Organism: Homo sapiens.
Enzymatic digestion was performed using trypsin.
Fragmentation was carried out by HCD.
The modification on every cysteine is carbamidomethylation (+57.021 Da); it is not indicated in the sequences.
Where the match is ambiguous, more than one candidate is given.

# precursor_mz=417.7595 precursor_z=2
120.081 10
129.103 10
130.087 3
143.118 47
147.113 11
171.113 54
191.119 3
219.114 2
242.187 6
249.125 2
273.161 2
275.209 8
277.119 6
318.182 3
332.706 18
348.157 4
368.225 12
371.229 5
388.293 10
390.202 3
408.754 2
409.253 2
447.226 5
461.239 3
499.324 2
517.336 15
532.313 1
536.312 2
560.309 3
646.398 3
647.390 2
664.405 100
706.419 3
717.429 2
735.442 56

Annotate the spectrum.
120.081 (F immonium), 129.103 (y1-H2O), 130.087 (y1-NH3), 143.118 (a2), 147.113 (y1), 171.113 (b2), 191.119 (int(AF-CO)), 219.114 (int(AF)), 242.187 (int(IK)), 249.125 (int(FE-CO)), 275.209 (y2), 277.119 (int(FE)), 318.182 (b3), 332.706 (y5^2), 348.157 (int(AFE)), 368.225 (y6^2), 371.229 (int(EIK)), 388.293 (y3), 390.202 (int(FEI)), 408.754 (precursor-H2O^2), 447.226 (b4), 461.239 (int(AFEI)), 499.324 (y4-H2O), 517.336 (y4), 532.313 (a5), 560.309 (b5), 646.398 (y5-H2O), 664.405 (y5), 717.429 (y6-H2O), 735.442 (y6)

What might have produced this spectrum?
  VAFEIKK (99%)

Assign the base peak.
At m/z 664.405 the ion is y5, which denotes the last 5 residues (FEIKK), charge 1+.

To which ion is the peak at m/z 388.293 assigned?
m/z 388.293 is y3: the last 3 residues (IKK), charge 1+.

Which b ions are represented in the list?
b2, b3, b4 and b5.

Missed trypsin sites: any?
1, after K6.